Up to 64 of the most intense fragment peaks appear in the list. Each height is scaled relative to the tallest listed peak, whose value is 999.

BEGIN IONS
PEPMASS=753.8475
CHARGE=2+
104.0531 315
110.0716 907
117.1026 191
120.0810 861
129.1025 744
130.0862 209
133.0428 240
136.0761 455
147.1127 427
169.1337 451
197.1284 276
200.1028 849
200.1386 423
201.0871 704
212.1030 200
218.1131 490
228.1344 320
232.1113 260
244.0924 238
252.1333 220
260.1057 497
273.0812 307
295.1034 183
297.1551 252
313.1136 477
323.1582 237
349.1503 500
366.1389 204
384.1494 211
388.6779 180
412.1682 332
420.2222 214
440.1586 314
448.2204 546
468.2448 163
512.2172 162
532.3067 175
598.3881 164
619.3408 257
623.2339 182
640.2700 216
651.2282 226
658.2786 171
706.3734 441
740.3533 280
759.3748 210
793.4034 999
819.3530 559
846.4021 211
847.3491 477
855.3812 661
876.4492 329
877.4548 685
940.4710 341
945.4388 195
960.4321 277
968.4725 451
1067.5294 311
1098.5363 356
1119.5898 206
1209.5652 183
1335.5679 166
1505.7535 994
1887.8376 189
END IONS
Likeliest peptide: (-17.03)-QPAC(+57.02)VIDNGTGYTK (prob. 90%)
Precursor error: -1.1 ppm
Intensity explained: 20%
Measured neutral mass: 1505.680 Da
Order taken from the database: Q1-C4, N8-T10, G11-T13
Interpreted peaks: y1-H2O (129.10); y8 (855.38); imm Y (136.08); y9 (968.47); y1 (147.11); b4 (440.16); y10 (1067.53); y7 (740.35); imm C(cam) (133.04); a3 (252.13); y1-NH3 (130.09); y11-H2O (1209.57); y4 (468.24)

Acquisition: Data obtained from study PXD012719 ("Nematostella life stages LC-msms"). The biological material was derived from Nematostella vectensis. Protein cleavage by trypsin. Run on Q Exactive. Peaks come from MaxQuant's processed lists, in which most multiply charged fragments are given as 1+.